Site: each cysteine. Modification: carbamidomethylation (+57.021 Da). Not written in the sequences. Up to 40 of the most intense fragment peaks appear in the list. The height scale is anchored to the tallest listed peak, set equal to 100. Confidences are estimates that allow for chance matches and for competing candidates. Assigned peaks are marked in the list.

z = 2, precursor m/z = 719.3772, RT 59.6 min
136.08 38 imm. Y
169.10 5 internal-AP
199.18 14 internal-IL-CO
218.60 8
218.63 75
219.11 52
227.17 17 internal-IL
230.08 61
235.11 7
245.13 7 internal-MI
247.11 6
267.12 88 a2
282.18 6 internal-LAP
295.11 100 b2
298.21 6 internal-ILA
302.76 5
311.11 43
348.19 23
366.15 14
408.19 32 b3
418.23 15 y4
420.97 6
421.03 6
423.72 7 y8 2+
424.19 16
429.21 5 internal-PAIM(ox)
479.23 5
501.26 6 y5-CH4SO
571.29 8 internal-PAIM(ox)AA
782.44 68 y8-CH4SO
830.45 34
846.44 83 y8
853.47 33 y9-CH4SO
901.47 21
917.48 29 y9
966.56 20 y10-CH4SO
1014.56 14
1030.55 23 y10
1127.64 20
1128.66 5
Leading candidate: YMILAPAIM(ox)AAEK
Probability: 85%
Error: -0.6 ppm | Matched intensity: 59% | Cleavages seen: 5 of 12 | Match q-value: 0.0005 | From protein: Isoform 11e of Myosin heavy chain, muscle (Mhc, P05661-13) | Precursor neutral mass: 1436.740 Da | Residues whose order the peaks leave open: Y1-M2, P6-M9, A10-K13

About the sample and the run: Source organism: Drosophila melanogaster. Digestion was done with trypsin. Run on Q Exactive HF, fragmented with HCD.